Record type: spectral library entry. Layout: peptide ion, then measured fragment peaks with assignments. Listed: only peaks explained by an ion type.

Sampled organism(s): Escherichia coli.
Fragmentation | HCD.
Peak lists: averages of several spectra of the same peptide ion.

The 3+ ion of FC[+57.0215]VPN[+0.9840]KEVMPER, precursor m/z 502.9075
- 120.0809  999 (immonium F)
- 550.7733  701 (y9++)
- 308.1058  420 (b2)
- 760.3641  352 (y6)
- 175.1188  311 (y1)
- 401.2137  266 (y3)
- 631.3218  247 (y5)
- 532.2540  212 (y4)
- 232.1110  205 (internal C[+57.0215]V-CO)
- 1003.4860  169 (y8)
- 444.7335  164 (y7++)
- 341.1816  155 (internal PN[+0.9840]K)
- 888.4606  124 (y7)
- 316.1653  117 (y5++)
- 1100.5392  114 (y9)
- 244.1288  108 (internal N[+0.9840]K)
- 541.7682  98 (y9-H2O++)
- 201.1245  97 (internal EV-CO)
- 280.1108  97 (a2)
- 213.0866  85 (internal PN[+0.9840])
- 600.3074  79 (y10++)
- 304.1618  74 (y2)
- 229.1170  65 (internal EV)
- 197.1283  59 (internal VP)
- 591.3007  59 (y10-H2O++)
- 169.1333  59 (internal VP-CO)
- 260.1060  50 (internal C[+57.0215]V)
- 384.1869  49 (y3-NH3)
- 407.1741  49 (b3)
- 470.2238  49 (internal PN[+0.9840]KE)
- 493.2411  47 (y8-H2O++)
- 104.0531  40 (immonium M)
- 185.0918  38 (internal PN[+0.9840]-CO)
- 158.0921  31 (y1-NH3)
- 312.1544  31 (internal VPN[+0.9840])
- 742.3527  28 (y6-H2O)
- 133.0430  26 (immonium C(cam))
Match probability: 0.99

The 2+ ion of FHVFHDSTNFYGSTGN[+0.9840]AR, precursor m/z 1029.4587
- 246.1563  999 (y2)
- 285.1347  797 (b2)
- 175.1191  395 (y1)
- 1527.6371  163 (y14)
- 1275.5509  132 (y12)
- 120.0816  130 (immonium F)
- 1675.7095  116 (y15 isotope)
- 1390.5886  109 (y13)
- 668.3361  94 (b5)
- 1674.7054  94 (y15)
- 783.3580  88 (b6)
- 531.2737  87 (b4)
- 663.3007  87 (y7)
- 826.3672  87 (y8)
- 136.0759  84 (immonium Y)
- 158.0931  78 (y1-NH3)
- 1020.9404  77 (precursor-NH3++)
- 257.1412  72 (a2)
- 640.3301  71 (a5)
- 366.1943  62 (b3-H2O)
- 401.1772  61 (y4-NH3)
Match probability: 0.99

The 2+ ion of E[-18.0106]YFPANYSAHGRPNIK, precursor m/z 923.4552
- 712.8727  999 (y13++)
- 283.1399  463 (internal PAN)
- 684.4214  459 (y6)
- 914.9457  383 (precursor-NH3++)
- 821.4738  382 (y7)
- 979.5544  361 (y9)
- 628.8286  285 (y11++)
- 1424.7322  270 (y13)
- 892.5117  261 (y8)
- 1256.6431  208 (y11)
- 1142.6168  201 (y10)
- 471.2930  201 (y4)
- 914.4510  175 (precursor-H2O++)
- 519.2304  171 (b4)
- 704.3572  149 (y13-NH3++)
- 1143.6038  141 (y10 isotope)
- 1375.6292  141 (b12)
- 1328.7134  132 (y12 isotope)
- 867.3766  130 (b7)
- 859.4326  120 (y15-NH3++)
- 786.3864  120 (y14++)
- 130.0858  114 (y1-NH3)
- 422.1680  108 (b3)
- 1327.7037  104 (y12)
- 129.1024  95 (y1-H2O)
- 325.1869  92 (internal PNI)
Match probability: 0.99